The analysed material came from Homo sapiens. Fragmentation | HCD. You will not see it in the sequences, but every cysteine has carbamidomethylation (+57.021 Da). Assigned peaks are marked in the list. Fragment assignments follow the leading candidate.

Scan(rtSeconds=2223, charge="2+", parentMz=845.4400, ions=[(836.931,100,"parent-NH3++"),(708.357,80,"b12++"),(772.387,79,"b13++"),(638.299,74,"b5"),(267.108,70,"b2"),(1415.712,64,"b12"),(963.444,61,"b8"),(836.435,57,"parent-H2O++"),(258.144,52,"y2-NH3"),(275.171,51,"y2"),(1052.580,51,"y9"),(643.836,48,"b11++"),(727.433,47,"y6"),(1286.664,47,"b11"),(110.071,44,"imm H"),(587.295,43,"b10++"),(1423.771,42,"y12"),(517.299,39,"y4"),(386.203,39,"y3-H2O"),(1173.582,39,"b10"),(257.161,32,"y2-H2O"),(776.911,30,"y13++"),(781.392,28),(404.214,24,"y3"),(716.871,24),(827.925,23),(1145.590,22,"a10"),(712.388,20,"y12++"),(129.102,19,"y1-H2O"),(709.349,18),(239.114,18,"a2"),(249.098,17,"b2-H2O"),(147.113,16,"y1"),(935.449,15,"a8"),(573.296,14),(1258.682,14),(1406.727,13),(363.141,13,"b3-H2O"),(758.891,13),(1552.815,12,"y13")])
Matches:
- HENTRPPMPILEQK, very high, 99%
Bonds covered: 8 of 13 | Protein: Collagen alpha-1(XX) chain (COL20A1, Q9P218) | Neutral mass: 1688.865 Da | Residues whose order the peaks leave open: N3-R5, P6-M8, P9-I10